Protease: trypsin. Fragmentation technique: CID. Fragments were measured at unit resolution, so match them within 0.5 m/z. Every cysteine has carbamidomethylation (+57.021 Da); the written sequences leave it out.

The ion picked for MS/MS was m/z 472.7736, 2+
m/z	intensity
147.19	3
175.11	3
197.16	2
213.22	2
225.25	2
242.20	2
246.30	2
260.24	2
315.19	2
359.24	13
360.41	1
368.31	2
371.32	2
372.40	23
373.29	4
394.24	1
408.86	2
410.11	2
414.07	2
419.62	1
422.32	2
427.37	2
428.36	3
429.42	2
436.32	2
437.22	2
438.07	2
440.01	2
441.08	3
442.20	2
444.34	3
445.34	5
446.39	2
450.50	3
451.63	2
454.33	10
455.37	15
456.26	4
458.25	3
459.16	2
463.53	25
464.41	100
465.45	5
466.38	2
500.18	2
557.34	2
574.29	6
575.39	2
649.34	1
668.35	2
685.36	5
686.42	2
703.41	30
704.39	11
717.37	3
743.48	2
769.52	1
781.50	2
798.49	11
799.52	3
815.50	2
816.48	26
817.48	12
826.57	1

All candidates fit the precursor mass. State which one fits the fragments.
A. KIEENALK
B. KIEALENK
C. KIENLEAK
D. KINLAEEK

Candidate A: KIEENALK. How many b and y ions match? 12 for A, 9 for B, 8 for C and 6 for D.

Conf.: almost certain, 99%
Peak identities: 147.19 [y(1)], 260.24 [y(2)], 445.34 [y(4)], 574.29 [y(5)], 703.41 [y(6)], 816.48 [y(7)], 798.49 [b(7)], 428.36 [y(4)-17], 668.35 [b(6)-17], 463.53 [precursor-18^2], 446.39 [y(4) M+1], 575.39 [y(5) M+1], 704.39 [y(6) M+1], 817.48 [y(7) M+1]